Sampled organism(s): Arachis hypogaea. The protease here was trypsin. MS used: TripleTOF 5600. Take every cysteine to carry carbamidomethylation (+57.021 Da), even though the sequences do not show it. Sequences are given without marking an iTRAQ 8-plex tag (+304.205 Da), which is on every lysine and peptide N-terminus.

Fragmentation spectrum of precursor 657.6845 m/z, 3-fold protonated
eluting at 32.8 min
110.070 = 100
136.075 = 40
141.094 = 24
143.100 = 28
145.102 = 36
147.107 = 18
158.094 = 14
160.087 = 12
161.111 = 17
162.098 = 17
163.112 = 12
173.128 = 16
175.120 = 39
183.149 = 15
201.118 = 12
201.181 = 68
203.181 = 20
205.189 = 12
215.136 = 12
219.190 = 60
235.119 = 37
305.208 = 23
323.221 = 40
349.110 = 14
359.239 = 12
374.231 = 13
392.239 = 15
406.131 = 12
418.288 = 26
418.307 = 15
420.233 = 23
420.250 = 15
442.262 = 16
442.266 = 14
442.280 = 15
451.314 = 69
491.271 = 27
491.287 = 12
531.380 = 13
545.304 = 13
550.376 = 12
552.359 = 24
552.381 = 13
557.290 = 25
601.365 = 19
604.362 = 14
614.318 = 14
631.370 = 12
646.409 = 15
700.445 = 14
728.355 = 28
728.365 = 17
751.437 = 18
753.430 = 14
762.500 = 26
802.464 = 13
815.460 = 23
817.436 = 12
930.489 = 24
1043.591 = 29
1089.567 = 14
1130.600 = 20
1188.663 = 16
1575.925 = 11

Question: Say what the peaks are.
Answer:
* 175.120 = y1
* 359.239 = y3
* 601.365 = y5
* 700.445 = y6
* 815.460 = y7
* 930.489 = y8
* 1043.591 = y9
* 1130.600 = y10
* 442.266 = b1
* 557.290 = b2
* 614.318 = b3
* 728.365 = b4
* 158.094 = y1-17
* 110.070 = imm. H

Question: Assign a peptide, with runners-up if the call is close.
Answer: HN[Deamidated]GNISLDDVIEIAR, secure

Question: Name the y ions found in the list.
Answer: y1, y3, y5, y6, y7, y8, y9 and y10.

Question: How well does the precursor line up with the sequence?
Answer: The error is -3.0 ppm, given a calculated m/z of 657.6865.

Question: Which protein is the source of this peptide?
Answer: 60S ribosomal protein L12 (Ahy_A08g039308, A0A445BVX4), residues 101 to 115 (not unique: other genes encoding it, 1).